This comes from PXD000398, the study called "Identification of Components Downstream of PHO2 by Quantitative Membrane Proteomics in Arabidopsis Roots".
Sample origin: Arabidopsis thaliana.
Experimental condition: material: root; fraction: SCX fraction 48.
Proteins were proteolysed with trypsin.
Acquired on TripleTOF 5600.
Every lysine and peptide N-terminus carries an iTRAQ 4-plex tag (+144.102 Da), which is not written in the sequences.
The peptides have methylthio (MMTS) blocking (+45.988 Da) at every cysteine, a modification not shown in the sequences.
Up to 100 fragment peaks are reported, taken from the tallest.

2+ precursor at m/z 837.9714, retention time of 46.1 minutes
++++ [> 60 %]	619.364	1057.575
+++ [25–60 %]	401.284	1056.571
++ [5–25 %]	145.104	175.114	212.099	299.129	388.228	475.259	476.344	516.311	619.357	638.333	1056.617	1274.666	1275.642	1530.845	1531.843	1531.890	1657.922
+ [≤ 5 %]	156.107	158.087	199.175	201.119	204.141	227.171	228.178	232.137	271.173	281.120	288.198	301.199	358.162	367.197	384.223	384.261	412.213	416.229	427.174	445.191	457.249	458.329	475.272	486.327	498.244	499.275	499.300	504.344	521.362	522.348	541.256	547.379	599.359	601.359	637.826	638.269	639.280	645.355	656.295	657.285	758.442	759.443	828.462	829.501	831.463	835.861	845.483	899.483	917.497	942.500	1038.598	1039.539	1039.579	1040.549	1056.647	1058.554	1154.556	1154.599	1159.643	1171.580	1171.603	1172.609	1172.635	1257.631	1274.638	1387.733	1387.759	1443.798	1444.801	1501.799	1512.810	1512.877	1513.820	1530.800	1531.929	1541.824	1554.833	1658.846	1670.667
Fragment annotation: [(288.198, "y(2)"), (401.284, "y(3)"), (516.311, "y(4)"), (645.355, "y(5)"), (758.442, "y(6)"), (845.483, "y(7)"), (1056.571, "y(9)"), (1171.603, "y(10)"), (1443.798, "y(11)"), (232.137, "b(1)"), (504.344, "b(2)"), (619.364, "b(3)"), (917.497, "b(6)"), (1274.638, "b(9)"), (637.826, "b(9)^2"), (1387.733, "b(10)"), (271.173, "y(2)-17"), (384.261, "y(3)-17"), (828.462, "y(7)-17"), (942.500, "y(8)-17"), (1039.539, "y(9)-17"), (1154.556, "y(10)-17"), (486.327, "b(2)-18"), (601.359, "b(3)-18"), (899.483, "b(6)-18"), (1257.631, "b(9)-17"), (476.344, "a(2)"), (358.162, "int LED"), (388.228, "int KD"), (445.191, "int SLED"), (1444.801, "y(11)+i")]
Interpretation: SKDPNSLEDLLR - confident
PTMs: only the fixed ones | Formula: C66[13C]6H123N19[15N]2O24 | Monoisotopic mass: 1673.9192 Da | Intensity explained: 45% | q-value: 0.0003 | Measured neutral mass: 1673.928 Da